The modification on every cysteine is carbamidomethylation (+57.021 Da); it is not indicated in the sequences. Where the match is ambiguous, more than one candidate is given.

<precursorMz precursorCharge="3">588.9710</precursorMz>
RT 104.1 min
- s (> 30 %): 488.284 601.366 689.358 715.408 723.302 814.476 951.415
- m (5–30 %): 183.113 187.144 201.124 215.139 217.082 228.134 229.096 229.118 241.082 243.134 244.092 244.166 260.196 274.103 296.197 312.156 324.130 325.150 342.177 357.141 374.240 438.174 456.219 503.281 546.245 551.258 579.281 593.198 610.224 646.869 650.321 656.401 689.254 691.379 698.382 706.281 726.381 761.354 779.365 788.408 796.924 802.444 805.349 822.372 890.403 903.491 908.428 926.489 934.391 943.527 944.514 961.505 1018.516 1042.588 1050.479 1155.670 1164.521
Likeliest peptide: [Carbamyl]-ENDAHLVEVNLNNIK [secure, 99%]
Molecular formula: C74H121N23O27 | Monoisotopic mass: 1763.8802 Da | Mass error: +6.2 ppm | Intensity explained: 61% | Backbone bonds with an ion: 11 of 14 | From protein: Tropomodulin-3 (TMOD3, Q9NYL9)
Matched peaks: 201.124 is internal VE-28, 228.134 is internal NL, 229.118 is internal VE, 260.196 is y2, 324.130 is internal DAH, 342.177 is internal NLN, 374.240 is y3, 438.174 is internal NDAH, 456.219 is internal NLNN, 488.284 is y4, 593.198 is b5-17, 601.366 is y5, 610.224 is b5, 646.869 is y11^2, 698.382 is y6-17, 706.281 is b6-17, 715.408 is y6, 723.302 is b6, 788.408 is y14-17^2, 796.924 is y14^2, 805.349 is b7-17, 814.476 is y7, 822.372 is b7, 926.489 is y8-17, 934.391 is b8-17, 943.527 is y8, 951.415 is b8, 1042.588 is y9, 1050.479 is b9, 1155.670 is y10, 1164.521 is b10

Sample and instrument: Taxonomy: Homo sapiens. Recorded for this sample: run type: fraction series; material: cell lysate tryptic digest; method: 2D SCX-RP UHPLC-MS/MS, long gradients; fraction: SCX 10 mM salt step. The protein sample was treated with trypsin for digestion. How were the ions fragmented? By HCD.